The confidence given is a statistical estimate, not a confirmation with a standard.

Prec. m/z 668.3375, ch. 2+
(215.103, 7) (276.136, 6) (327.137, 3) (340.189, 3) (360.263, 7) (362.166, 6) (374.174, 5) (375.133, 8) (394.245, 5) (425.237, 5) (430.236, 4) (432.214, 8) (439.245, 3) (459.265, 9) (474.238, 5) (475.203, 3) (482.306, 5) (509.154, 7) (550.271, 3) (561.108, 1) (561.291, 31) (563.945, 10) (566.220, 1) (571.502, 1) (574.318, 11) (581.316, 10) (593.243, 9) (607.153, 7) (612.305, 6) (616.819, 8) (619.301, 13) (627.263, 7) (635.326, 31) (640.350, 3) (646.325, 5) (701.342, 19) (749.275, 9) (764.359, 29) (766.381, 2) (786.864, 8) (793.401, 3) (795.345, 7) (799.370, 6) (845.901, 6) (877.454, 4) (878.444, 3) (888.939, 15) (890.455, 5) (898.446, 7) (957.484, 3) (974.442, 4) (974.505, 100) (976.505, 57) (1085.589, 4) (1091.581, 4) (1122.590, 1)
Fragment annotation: 215.10 (b(2)) | 340.19 (internal PIE) | 374.17 (y(6)-17^2) | 561.29 (y(9)^2) | 635.33 (y(5)) | 877.45 (y(7)) | 957.48 (y(8)-17) | 974.51 (y(8))
Top hit: VDFPIEFNQAR (prob. 0.99)
Modified residues: none | Calculated monoisotopic mass: 1334.6619 Da | Matched intensity: 33% | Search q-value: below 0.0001 | Taxon: Saccharomyces cerevisiae | Neutral mass: 1334.660 Da

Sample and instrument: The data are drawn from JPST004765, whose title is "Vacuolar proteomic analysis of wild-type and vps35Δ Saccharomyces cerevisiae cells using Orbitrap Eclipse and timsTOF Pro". The biological source of the sample is Saccharomyces cerevisiae. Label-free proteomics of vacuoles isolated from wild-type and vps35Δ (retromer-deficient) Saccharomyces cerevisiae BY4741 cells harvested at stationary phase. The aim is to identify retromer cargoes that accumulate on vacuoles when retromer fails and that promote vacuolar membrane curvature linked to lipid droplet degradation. Conditions of this sample: strain: BY4741; material: isolated vacuoles; genotype: wild type; time: stationary phase. The protein sample was treated with trypsin for digestion.